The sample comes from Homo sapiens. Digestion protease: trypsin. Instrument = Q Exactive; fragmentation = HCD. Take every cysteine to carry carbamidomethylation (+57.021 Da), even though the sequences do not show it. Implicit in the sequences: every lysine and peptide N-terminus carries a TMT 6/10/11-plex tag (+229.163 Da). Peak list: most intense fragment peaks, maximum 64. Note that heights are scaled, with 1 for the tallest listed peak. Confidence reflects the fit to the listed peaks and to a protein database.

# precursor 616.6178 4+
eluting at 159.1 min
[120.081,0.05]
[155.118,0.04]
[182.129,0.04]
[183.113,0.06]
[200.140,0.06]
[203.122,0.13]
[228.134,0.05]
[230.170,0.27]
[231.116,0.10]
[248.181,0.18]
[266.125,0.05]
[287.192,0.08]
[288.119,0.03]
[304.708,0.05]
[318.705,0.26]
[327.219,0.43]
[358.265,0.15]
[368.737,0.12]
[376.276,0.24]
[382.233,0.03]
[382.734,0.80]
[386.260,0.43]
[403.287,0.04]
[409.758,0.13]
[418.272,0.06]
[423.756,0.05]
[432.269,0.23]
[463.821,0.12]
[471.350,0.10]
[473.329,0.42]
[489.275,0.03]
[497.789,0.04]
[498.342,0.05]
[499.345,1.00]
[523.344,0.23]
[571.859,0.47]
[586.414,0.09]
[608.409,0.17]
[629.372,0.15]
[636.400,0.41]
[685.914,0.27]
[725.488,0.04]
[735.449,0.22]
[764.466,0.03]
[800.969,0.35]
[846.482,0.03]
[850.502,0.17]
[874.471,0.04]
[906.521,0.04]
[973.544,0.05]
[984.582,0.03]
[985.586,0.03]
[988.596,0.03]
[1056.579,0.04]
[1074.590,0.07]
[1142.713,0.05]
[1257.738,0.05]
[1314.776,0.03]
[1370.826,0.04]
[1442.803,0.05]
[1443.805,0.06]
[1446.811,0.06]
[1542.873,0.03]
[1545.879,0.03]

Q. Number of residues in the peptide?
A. 18 amino acid residues.

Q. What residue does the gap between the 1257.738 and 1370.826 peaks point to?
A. The step is 113.088; leucine or isoleucine (L/I) has residue mass 113.084 and matches it.

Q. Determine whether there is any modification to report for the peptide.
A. Modifications to report: none.

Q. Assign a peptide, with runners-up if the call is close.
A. GVLHQVMVLDSEALRIPK 99%

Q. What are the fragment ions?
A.
* 200.140 = int. QV-CO
* 203.122 = int. VM-CO
* 228.134 = int. QV
* 230.170 = cleaved tag
* 231.116 = int. VM
* 266.125 = int. HQ
* 287.192 = b1
* 288.119 = int. SEA
* 318.705 = b4^2+
* 358.265 = a2
* 376.276 = y1
* 382.734 = b5^2+
* 386.260 = b2
* 423.756 = b6-NH3^2+
* 432.269 = b6^2+
* 463.821 = y6^2+
* 471.350 = a3
* 473.329 = y2
* 489.275 = b7-NH3^2+
* 497.789 = b7^2+
* 499.345 = b3
* 571.859 = y8^2+
* 586.414 = y3
* 608.409 = a4
* 629.372 = y9^2+
* 636.400 = b4
* 685.914 = y10^2+
* 725.488 = y4-NH3
* 735.449 = y11^2+
* 764.466 = b5
* 800.969 = y12^2+
* 850.502 = y13^2+
* 1142.713 = y8
* 1257.738 = y9
* 1370.826 = y10

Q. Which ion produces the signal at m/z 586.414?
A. The identity of the m/z 586.414 peak is y3: the last 3 residues (IPK), charge 1+.

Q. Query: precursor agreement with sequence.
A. The computed m/z is 616.6185; the error is therefore -1.1 ppm.

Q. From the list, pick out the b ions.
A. b1, b2, b3, b4, b5, b6 and b7.